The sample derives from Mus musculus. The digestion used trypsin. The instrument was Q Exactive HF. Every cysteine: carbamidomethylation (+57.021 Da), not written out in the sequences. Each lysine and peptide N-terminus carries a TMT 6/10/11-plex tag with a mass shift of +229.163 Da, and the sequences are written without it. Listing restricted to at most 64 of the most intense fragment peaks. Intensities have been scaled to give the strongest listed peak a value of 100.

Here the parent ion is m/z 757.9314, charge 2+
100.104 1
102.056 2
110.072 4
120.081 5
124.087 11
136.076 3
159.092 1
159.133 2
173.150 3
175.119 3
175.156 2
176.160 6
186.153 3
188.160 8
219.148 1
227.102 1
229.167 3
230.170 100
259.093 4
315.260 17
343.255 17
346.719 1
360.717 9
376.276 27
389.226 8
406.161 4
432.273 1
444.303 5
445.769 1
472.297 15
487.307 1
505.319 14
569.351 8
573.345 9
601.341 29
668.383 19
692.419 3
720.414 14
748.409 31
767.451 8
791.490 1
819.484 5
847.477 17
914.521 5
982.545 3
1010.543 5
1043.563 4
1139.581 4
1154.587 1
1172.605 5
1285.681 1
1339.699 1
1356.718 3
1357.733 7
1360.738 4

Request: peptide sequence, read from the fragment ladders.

Precursor (2+) at m/z 757.9314: neutral mass 1513.848 Da.

The y ions, taken from the C-terminus, build up from water plus a proton (19.018):
y1 376.276: +357.258 = K(+229.16)
y2 505.319: +129.043 = E
y3 668.383: +163.064 = Y
y4 767.451: +99.068 = V
y5 914.521: +147.070 = F
y6 1043.563: +129.042 = E
y7 1172.605: +129.042 = E
What remains between the final y ion and the whole peptide (MH+)? 342.25 = L/I with the terminal +229.16

b ladder from the N-terminus, baseline proton = 1.007:
b1 343.255: +342.248 = L/I with the terminal +229.16
b2 472.297: +129.042 = E
b3 601.341: +129.044 = E
b4 748.409: +147.068 = F
b5 847.477: +99.068 = V
b6 1010.543: +163.066 = Y
b7 1139.581: +129.038 = E
What is left from the last b ion to MH+ less water: 357.26 = K(+229.16)

Matched peptide: IEEFVYEK. Calculated mass: 1513.843 Da. The ladders do not distinguish L from I.

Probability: 99%
Assigned peaks:
Imm-E 102.056
Imm-F 120.081
Imm-Y 136.076
whole tag 230.170
internal-EE 259.093
a1 315.260
b1 343.255
y1 376.276
internal-EEF 406.161
a2 444.303
b2 472.297
y2-H2O 487.307
y2 505.319
a3 573.345
b3 601.341
y3 668.383
a4 720.414
b4 748.409
y4 767.451
a5 819.484
b5 847.477
y5 914.521
a6 982.545
b6 1010.543
y6 1043.563
b7 1139.581
y7-H2O 1154.587
y7 1172.605